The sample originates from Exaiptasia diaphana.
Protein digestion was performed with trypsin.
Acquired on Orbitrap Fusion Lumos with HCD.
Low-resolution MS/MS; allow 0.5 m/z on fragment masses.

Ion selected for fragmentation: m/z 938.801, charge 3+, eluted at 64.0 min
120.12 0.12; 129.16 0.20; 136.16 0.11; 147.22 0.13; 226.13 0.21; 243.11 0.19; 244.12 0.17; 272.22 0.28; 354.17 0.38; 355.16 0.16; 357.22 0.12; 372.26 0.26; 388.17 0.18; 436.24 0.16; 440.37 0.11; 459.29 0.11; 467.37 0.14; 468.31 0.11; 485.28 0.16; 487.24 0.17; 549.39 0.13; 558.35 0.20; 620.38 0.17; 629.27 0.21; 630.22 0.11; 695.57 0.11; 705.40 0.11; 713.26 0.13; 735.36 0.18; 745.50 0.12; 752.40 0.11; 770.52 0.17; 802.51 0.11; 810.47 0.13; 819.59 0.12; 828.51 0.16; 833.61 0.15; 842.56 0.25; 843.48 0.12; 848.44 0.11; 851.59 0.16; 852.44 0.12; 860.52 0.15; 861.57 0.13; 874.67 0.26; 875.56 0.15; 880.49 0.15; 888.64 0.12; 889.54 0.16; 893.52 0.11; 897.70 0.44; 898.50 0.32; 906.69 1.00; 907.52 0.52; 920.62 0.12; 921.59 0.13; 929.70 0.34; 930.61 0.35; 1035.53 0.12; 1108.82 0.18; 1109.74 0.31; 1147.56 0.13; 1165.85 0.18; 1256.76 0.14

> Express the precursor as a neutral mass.
With 1.00728 as the proton mass, (m/z − 1.00728) × 3 = 2813.381 Da.

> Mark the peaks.
y1 +K 147.22
y3 +C(+57.02)E 436.24
y4 +L 549.39
y5 +A 620.38
y6 +D 735.36
y7 +I 848.44
y10 +NAN 1147.56
y20^2 1165.85
b3 +ENQ 372.26
b4 +L 485.28
b13^2 770.52
y1-H2O 129.16
b2-H2O 226.13
b3-H2O 354.17

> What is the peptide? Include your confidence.
ENQLISEIENLKQQNANIDALC(+57.02)EK
Assignment confidence: very high, 99%
Runners-up: none